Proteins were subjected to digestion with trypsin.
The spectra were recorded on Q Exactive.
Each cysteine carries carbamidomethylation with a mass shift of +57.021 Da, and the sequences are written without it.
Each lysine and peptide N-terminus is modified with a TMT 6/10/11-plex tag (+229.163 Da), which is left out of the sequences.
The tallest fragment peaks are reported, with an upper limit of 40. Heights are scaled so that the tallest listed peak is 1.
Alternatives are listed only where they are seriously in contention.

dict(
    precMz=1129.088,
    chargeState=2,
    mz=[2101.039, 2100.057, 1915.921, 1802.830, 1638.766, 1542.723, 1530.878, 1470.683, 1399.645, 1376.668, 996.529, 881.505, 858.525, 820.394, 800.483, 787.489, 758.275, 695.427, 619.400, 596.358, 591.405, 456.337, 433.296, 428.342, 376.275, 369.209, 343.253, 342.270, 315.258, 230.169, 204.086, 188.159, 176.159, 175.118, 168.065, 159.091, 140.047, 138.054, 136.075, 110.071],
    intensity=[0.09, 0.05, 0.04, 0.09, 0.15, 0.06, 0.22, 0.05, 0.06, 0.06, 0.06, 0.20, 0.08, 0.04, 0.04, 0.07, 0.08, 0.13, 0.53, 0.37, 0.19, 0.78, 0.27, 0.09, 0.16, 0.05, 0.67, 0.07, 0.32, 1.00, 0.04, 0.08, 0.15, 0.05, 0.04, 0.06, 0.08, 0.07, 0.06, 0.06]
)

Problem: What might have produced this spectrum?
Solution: ILYPAAGGCEDWVYGK - confident

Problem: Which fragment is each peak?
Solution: y1 +K (376.28); y2 +G (433.30); y3 +Y (596.36); y4 +V (695.43); y5 +W (881.51); y6 +D (996.53); y10 (1399.65); y11 +A (1470.68); y13 +PA (1638.77); b1 +I (343.25); b2 +L (456.34); b3 +Y (619.40); b5 +PA (787.49); b6 +A (858.53); b11 (1376.67); a1 (315.26); a2 (428.34); a3 (591.41); imm. Y (136.08); imm. W (159.09); intact tag (230.17)